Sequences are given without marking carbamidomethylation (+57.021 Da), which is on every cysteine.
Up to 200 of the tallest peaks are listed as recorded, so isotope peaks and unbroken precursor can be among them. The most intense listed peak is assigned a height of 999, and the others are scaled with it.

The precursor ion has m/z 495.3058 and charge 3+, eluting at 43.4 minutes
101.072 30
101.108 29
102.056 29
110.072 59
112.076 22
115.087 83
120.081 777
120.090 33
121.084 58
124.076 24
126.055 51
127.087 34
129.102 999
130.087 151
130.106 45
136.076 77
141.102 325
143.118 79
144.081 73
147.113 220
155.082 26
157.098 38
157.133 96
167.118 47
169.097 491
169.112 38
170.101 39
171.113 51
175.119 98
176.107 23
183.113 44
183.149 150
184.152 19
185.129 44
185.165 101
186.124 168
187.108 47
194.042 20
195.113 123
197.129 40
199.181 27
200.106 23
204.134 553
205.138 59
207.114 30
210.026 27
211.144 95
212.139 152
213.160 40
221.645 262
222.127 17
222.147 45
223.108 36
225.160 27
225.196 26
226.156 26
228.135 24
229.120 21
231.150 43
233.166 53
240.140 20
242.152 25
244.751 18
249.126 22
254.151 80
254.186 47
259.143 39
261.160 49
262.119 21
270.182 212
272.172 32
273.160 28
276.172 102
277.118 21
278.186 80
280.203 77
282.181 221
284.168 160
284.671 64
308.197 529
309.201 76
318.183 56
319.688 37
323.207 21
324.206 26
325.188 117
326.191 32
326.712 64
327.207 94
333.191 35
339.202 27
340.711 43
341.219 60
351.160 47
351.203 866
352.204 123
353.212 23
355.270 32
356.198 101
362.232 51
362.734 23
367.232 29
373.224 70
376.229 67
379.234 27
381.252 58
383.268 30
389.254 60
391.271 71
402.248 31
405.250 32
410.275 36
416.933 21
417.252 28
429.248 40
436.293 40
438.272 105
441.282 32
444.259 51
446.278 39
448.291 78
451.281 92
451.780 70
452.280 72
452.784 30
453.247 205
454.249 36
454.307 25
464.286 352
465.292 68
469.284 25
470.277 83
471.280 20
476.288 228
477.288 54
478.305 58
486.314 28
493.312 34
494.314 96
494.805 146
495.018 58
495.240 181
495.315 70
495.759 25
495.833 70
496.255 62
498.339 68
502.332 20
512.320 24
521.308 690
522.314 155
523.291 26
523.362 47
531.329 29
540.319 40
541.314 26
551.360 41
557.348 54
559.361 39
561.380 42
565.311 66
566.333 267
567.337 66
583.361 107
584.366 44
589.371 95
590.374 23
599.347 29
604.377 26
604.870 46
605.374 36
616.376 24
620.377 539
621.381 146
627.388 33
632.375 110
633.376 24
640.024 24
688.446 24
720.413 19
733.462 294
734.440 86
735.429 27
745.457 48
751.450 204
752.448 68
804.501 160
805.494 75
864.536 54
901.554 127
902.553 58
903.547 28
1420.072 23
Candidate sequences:
1. FKPPLPAIVGLFGK: 99%
Modifications: none
Calculated mass: 1482.8963 Da
Precursor error: -0.5 ppm
Bond coverage: 12 of 13
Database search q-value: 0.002
Measured neutral mass: 1482.896 Da
Stretches of unproven order: F1-K2
Peak labels:
ion	m/z
y1-H2O	129.102
y3	351.203
Imm-F	120.081
y5	521.308
y2	204.134
y6	620.377
int(PPL)	308.197
int(PA)	169.097
y4	464.286
int(PA-CO)	141.102
y7	733.462
b5-NH3	566.333
int(PPLPA)	476.288
int(LPA)	282.181
y1	147.113
int(IVG)	270.182
b4-NH3	453.247
b7	751.450
y2-H2O	186.124
y8	804.501
y5+i	522.314
y1-NH3	130.087
int(PL-CO)	183.149
y6+i	621.381
y9	901.554
y3+i	352.204
int(PP)	195.113
b12-NH3²⁺	632.375
b5	583.361
int(PAIVG)	438.272
b2	276.172
int(IV-CO)	185.165
b3-NH3	356.198
int(AI-CO)	157.133
int(PL)	211.144
int(PPLPAI)	589.371
y9²⁺	451.281
b4	470.277
int(GL-CO)	143.118
int(PPL)+i	309.201
y9²⁺+2i	452.280
b3	373.224
y9²⁺+i	451.780
y4+i	465.292
b7+i	752.448
b7²⁺	376.229
b5-NH3+i	567.337
int(AIVG)	341.219
y2+i	205.138
Imm-F+i	121.084
y9+i	902.553
int(PAIV)	381.252
int(GLF)	318.183
int(PPLPA)+i	477.288
b8	864.536
int(GL)	171.113
y5²⁺	261.160
y2-NH3	187.108
int(PP-CO)	167.118
y12²⁺	604.870
y1-H2O+i	130.106
b5+i	584.366
int(AI)	185.129
b6²⁺	340.711
int(PAIVGL)	551.360
int(KPPL)	436.293
int(IV)	213.160
b2-NH3	259.143
int(PA)+i	170.101
y4-H2O	446.278
int(VG)	157.098
y12²⁺+i	605.374
b4-NH3+i	454.249
y3-H2O	333.191
int(PPLP)	405.250
int(IVGL)	383.268
y9²⁺+3i	452.784
y7²⁺	367.232
Imm-K	101.108
int(VGLF)	417.252
int(PLPA)	379.234
int(KP)	226.156
y3²⁺	176.107
int(PPLPAI)+i	590.374
int(KPP)	323.207
b4+i	471.280
int(PL-CO)+i	184.152

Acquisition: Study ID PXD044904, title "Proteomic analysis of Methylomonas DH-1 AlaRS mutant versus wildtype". Sample from Methylomonas sp. The study asks why a single-point mutation (L219M) in alanyl-tRNA synthetase raises lactate tolerance in the methanotroph Methylomonas sp. DH-1. Whole-cell proteomes of strains carrying wild-type AlaRS or AlaRS L219M were compared under normal growth and lactate stress. Recorded for this sample: strain: DH-1; material: cells; medium: nitrate mineral salts medium with 20% methane. The peptides result from digestion with trypsin. The fragmentation method was HCD, and the measurements were made on Q Exactive Plus.